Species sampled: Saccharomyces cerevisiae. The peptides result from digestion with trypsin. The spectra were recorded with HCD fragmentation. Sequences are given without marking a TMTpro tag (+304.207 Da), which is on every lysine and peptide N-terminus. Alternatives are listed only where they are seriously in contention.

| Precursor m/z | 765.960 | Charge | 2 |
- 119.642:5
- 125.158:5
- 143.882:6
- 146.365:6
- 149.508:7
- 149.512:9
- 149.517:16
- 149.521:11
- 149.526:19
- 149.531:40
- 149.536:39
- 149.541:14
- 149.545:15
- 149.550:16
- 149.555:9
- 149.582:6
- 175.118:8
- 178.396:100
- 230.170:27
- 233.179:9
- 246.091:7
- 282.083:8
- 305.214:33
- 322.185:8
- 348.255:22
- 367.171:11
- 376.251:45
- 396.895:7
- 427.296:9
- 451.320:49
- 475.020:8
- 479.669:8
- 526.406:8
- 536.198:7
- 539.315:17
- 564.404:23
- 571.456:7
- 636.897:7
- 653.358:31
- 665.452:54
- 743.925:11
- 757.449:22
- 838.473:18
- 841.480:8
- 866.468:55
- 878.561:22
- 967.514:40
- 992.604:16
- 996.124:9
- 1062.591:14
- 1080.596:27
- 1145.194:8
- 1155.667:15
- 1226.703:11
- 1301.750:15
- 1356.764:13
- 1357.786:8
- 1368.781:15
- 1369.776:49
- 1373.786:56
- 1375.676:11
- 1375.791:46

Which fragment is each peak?
m/z 451.32: y1 +K
m/z 564.40: y2 +L
m/z 665.45: y3 +T
m/z 878.56: y5 +NV
m/z 992.60: y6 +N
m/z 1155.67: y7 +Y
m/z 376.25: b1 +A
m/z 539.32: b2 +Y
m/z 653.36: b3 +N
m/z 866.47: b5 +NV
m/z 967.51: b6 +T
m/z 1080.60: b7 +L
m/z 1062.59: b7-H2O
m/z 348.26: a1
m/z 838.47: a5
m/z 757.45: prec-NH3^2
m/z 305.21: whole tag

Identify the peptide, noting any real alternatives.
AYNNVTLK
Confidence in the match: 99%
Other candidates: -

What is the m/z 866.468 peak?
You are looking at b5 at m/z 866.468, which corresponds to the first 5 residues (AYNNV), charge 1+.

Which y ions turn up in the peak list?
y1, y2, y3, y5, y6 and y7.

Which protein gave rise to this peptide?
High temperature lethal protein 1 (HTL1, Q9URQ5), residues 15 to 22.

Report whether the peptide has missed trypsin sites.
No.